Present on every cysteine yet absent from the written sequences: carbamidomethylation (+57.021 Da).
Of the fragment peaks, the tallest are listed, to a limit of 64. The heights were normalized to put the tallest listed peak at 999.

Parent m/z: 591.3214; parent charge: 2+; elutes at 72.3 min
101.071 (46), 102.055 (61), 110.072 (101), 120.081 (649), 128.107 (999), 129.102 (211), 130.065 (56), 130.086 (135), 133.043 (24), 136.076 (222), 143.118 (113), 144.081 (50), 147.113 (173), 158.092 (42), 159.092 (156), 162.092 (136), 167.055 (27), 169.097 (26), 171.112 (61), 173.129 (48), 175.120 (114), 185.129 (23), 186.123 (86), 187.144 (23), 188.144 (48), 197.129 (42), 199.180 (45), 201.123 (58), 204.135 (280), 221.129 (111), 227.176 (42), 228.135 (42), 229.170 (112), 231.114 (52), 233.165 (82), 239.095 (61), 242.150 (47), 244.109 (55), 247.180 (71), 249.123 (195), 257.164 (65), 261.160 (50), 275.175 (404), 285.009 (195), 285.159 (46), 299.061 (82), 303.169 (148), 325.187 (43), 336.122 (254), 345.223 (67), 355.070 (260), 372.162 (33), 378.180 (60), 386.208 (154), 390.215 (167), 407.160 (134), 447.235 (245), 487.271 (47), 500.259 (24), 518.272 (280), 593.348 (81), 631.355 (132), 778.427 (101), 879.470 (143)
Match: (ac)-IFTFIAGWGK
Confidence: 99%
Mods: acetylation on the N-terminus
Elemental formula: C60H84N12O13
Precursor error: +0.1 ppm
Bond coverage: 8 of 9
Marked peaks:
y1 147.113
y2 204.135
y3 390.215
y4 447.235
y5 518.272
y6 631.355
y7 778.427
y8 879.470
b2 303.169
y1-H2O 129.102
y1-NH3 130.086
y2-H2O 186.123
b2-H2O 285.159
b3-H2O 386.208
a1 128.107
a2 275.175
internal IA 185.129
internal FT-CO 221.129
internal FT-H2O 231.114
internal FI-CO 233.165
internal IAG 242.150
internal GW 244.109
internal FT 249.123
internal FI 261.160
Imm-F 120.081
Imm-W 159.092

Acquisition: The analysed material came from Homo sapiens. Conditions of this sample: material: ejaculated spermatozoa. The spectra were recorded with HCD fragmentation.